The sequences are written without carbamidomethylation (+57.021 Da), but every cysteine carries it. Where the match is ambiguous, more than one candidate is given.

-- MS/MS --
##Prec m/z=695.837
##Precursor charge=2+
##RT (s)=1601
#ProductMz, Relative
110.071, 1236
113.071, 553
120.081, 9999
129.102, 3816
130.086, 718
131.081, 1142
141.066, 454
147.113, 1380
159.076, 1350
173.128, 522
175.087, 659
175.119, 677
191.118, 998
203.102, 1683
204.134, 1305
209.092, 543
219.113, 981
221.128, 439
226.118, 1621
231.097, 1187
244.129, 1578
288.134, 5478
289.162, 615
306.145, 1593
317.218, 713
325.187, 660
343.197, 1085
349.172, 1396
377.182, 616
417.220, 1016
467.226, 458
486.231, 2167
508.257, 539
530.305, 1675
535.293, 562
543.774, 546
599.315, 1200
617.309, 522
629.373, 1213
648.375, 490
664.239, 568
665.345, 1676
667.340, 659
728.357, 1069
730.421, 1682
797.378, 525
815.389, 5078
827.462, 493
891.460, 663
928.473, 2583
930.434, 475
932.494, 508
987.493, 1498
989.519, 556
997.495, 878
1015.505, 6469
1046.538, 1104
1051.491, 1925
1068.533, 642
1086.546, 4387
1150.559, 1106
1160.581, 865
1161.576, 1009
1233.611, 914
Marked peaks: 175.119 [y1], 203.102 [a2], 231.097 [b2], 289.162 [y2], 417.220 [y3], 530.305 [y4], 629.373 [y5], 730.421 [y6], 932.494 [y7], 989.519 [y8], 1046.538 [y9], 1160.581 [y10], 1161.576 [y10 13C]
Peptide: TENGGW[Oxidation]TVIQNR
Match probability: 40%
Not ruled out: none close
Measured neutral mass: 1389.659 Da

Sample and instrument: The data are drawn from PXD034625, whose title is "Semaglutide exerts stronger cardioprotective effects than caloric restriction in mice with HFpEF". The sample was obtained from Mus musculus. Aged female mice were fed a high-fat diet with angiotensin II infusion to model HFpEF, then treated with semaglutide, vehicle or pair feeding, and compared with chow controls. Left ventricle and plasma proteomes were measured. The sample: material: blood plasma. Proteolysis: trypsin. Fragment ions were generated by HCD.